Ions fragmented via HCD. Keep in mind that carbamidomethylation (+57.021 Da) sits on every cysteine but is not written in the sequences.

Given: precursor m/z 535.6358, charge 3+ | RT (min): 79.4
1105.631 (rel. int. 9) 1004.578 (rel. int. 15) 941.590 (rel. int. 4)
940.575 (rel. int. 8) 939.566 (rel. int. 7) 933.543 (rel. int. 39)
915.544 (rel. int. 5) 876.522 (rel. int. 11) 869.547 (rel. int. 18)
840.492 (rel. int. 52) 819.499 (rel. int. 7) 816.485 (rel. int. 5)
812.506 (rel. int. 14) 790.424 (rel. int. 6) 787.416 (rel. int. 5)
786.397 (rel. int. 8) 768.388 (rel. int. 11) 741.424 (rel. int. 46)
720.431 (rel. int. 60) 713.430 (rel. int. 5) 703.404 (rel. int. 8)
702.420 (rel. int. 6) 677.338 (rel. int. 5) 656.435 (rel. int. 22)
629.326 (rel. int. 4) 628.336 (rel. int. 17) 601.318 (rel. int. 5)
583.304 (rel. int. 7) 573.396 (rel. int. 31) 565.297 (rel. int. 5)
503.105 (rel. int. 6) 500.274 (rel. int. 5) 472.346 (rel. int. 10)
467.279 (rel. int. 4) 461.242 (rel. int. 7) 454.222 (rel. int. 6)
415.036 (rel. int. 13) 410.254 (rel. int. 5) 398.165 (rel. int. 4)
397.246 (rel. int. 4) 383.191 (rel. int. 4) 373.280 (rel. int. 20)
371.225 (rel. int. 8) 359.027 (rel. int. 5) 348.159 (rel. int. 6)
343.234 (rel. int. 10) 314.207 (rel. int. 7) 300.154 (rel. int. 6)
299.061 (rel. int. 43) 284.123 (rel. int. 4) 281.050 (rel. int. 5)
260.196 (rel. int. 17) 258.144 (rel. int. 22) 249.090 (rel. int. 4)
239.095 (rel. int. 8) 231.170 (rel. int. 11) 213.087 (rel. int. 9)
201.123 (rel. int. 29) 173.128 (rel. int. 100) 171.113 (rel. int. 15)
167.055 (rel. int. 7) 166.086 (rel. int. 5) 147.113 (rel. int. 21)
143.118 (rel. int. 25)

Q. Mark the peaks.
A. {"y1 +K": 147.113, "y2 +I": 260.196, "y3 +L": 373.280, "y4 +V": 472.346, "y5 +T": 573.396, "y6 +M(+15.99)": 720.431, "y7 +V": 819.499, "y7^2": 410.254, "y8 +G": 876.522, "y9 +G": 933.543, "y9^2": 467.279, "y10 +A": 1004.578, "y11 +T": 1105.631, "b2 +SL": 201.123, "b3 +G": 258.144, "b4 +I": 371.225, "b5 +E": 500.274, "b6 +T": 601.318, "b9 +AGG": 786.397, "y6-CH4SO": 656.435, "y6-H2O": 702.420, "y6-NH3": 703.404, "y9-CH4SO": 869.547, "y10-CH4SO": 940.575, "b6-H2O": 583.304, "b9-H2O": 768.388, "a2": 173.128, "a4": 343.234, "internal LG-CO": 143.118, "internal LG": 171.113, "internal M(+15.99)T": 249.090, "internal GIE": 300.154, "internal TVL": 314.207, "internal VM(+15.99)T": 348.159, "internal M(+15.99)TVL": 461.242}

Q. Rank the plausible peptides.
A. SLGIETAGGVM(+15.99)TVLIK, almost certain

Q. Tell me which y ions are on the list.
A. y1, y2, y3, y4, y5, y6, y7, y8, y9, y10 and y11.